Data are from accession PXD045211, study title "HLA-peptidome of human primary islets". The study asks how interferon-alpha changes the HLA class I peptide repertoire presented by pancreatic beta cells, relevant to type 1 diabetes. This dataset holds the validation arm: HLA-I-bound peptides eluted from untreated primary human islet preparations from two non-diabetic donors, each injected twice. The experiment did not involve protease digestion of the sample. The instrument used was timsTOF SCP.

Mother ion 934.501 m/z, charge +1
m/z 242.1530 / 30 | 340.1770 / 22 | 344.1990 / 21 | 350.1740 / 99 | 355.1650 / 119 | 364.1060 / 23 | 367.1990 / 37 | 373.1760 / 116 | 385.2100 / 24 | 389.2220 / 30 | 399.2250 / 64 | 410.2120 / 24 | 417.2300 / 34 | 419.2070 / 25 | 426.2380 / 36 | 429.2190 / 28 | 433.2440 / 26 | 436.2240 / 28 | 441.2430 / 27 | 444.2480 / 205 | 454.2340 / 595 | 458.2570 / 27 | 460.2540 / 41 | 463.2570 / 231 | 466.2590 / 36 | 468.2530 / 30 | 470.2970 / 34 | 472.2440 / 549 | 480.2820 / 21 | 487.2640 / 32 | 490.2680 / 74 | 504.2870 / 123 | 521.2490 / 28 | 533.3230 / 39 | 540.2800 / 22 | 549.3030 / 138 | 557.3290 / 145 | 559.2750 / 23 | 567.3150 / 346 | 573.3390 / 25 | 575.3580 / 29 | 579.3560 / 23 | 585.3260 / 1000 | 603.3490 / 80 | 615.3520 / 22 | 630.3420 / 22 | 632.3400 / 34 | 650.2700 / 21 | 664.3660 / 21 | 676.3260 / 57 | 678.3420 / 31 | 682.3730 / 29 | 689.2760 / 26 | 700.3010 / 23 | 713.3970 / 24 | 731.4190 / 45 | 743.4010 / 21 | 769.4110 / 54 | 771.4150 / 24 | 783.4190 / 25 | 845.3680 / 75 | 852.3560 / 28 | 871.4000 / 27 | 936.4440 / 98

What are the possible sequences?
#1 SPTSVLPSF, high

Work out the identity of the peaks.
350.17 is y3; 355.17 is b4-H2O; 373.18 is b4; 385.21 is PTSV internal; 444.25 is a5; 454.23 is b5-H2O; 463.26 is y4; 472.24 is b5; 557.33 is a6; 567.32 is b6-H2O; 585.33 is b6; 664.37 is b7-H2O; 682.37 is b7; 769.41 is b8

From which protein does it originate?
Tuberin (TSC2, P49815), residues 315 to 323.